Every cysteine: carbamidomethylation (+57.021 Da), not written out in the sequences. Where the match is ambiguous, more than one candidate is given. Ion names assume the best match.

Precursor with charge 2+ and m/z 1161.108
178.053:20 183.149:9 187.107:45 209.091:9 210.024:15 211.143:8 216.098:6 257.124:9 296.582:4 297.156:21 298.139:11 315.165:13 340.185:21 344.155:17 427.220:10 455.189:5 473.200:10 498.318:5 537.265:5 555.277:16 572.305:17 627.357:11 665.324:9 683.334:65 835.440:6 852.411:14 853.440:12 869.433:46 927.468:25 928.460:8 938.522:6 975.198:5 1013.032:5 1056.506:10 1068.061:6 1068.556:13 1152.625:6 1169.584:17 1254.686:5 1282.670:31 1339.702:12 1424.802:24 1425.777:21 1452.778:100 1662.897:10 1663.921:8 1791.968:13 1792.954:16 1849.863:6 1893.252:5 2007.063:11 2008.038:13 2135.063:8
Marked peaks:
  187.107 y2
  315.165 y3
  869.433 y8
  1152.625 y11
  498.318 b5
  627.357 b6
  927.468 b10
  1056.506 b11
  1169.584 b12
  1282.670 b13
  1339.702 b14
  1452.778 b15
  1662.897 b17
  1791.968 b18
  2007.063 b20
  1068.061 b21++
  297.156 y3-H2O
  298.139 y3-NH3
  852.411 y8-NH3
  1254.686 a13
  183.149 internal-LP-CO
  211.143 internal-LP
  216.098 internal-SQ
  257.124 internal-QQ
  340.185 internal-PLE
  344.155 internal-SQQ
  427.220 internal-PLES
  473.200 internal-ESQQ
  555.277 internal-PLESQ
  683.334 internal-PLESQQ
  1068.556 b21++ iso1
Proposed sequence: AARKAEAGGDELLGLPLESQQPA
Conf.: confident, 99%
PTMs: none
Formula: C99H165N29O35
Calculated mass: 2320.2023 Da
Precursor neutral mass: 2320.201 Da

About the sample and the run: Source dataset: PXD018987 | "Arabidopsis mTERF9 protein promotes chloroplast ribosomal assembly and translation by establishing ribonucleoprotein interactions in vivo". Source organism: Arabidopsis thaliana. The enzyme used for digestion was trypsin. The peptides were measured on Q Exactive.